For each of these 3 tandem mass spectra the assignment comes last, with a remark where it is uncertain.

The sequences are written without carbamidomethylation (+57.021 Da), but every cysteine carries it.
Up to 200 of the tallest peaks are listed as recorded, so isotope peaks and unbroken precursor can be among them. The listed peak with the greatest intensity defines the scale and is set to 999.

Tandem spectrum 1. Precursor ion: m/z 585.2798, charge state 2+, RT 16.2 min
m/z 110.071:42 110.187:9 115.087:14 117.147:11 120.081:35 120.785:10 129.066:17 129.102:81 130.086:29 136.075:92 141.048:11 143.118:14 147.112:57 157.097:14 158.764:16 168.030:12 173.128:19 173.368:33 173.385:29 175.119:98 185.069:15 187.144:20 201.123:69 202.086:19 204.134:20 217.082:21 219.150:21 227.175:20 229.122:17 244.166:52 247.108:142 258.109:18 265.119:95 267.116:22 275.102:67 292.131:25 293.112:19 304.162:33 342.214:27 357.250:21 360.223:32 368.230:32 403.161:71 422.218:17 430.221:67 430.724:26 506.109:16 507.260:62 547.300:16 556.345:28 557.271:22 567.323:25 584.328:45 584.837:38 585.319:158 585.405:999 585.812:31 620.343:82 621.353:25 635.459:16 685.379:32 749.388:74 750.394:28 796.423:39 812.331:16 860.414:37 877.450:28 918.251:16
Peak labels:
147.112	y1+
360.223	y3+
507.260	y4+
620.343	y5+
749.388	y6+
877.450	y7+
293.112	b2+
129.102	y1-H2O+
130.086	y1-NH3+
342.214	y3-H2O+
556.345	y5-CH4SO+
860.414	y7-NH3+
430.221	y7-H2O++
275.102	b2-H2O+
403.161	b3-H2O+
265.119	a2+
136.075	immonium Y
430.724	y7-H2O++ M+1
750.394	y6+ M+1
Best hit: EYQELM[Oxidation]NVK
Conf.: 95%
Other possibilities: n/a
Error: +1.4 ppm
Neutral mass: 1168.545 Da

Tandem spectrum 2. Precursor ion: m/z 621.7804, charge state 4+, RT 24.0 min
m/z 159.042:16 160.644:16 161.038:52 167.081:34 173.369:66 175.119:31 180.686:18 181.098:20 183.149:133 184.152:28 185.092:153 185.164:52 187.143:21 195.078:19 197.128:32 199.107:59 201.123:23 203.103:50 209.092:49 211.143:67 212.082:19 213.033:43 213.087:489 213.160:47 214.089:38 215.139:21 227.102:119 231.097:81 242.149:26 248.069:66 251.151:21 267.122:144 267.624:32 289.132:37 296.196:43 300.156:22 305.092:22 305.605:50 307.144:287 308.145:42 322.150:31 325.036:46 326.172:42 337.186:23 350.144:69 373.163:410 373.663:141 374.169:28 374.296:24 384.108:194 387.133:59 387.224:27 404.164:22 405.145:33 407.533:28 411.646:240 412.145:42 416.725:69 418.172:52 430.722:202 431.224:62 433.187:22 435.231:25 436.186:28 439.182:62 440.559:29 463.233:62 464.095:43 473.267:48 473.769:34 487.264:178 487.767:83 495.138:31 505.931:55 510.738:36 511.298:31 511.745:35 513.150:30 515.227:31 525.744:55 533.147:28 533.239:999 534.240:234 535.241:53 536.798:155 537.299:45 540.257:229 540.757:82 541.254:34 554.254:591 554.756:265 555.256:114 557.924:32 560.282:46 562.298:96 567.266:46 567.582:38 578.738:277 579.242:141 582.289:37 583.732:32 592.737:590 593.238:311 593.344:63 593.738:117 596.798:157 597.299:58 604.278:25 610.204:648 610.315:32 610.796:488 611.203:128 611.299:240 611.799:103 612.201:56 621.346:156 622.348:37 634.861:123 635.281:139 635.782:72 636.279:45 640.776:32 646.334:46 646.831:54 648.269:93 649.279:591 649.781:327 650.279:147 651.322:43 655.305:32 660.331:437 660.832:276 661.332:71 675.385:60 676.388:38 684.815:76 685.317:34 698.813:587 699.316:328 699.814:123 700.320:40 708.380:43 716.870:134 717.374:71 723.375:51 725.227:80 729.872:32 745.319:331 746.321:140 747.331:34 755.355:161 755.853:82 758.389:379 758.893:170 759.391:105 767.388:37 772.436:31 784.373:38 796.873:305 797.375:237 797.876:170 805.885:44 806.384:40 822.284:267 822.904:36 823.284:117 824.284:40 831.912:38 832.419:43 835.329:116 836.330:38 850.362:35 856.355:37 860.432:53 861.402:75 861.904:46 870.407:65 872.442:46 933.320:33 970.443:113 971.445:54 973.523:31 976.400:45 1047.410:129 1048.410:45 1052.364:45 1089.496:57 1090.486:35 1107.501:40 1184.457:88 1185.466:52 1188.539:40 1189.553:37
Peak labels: none
Best hit: unknown
Neutral mass: 2483.092 Da

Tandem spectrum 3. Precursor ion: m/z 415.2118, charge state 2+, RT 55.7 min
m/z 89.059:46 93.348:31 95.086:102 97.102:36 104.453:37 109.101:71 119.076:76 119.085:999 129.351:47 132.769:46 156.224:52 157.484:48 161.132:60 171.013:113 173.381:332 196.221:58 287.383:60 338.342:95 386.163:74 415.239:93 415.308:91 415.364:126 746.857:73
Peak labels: none
Best hit: unknown
Neutral mass: 828.409 Da

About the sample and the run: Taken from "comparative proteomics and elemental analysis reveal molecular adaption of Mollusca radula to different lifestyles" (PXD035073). The sample was prepared from Acyrthosiphon pisum. Protease for the digest: trypsin. Tandem mass spectra were obtained on LTQ Orbitrap Velos by means of HCD fragmentation.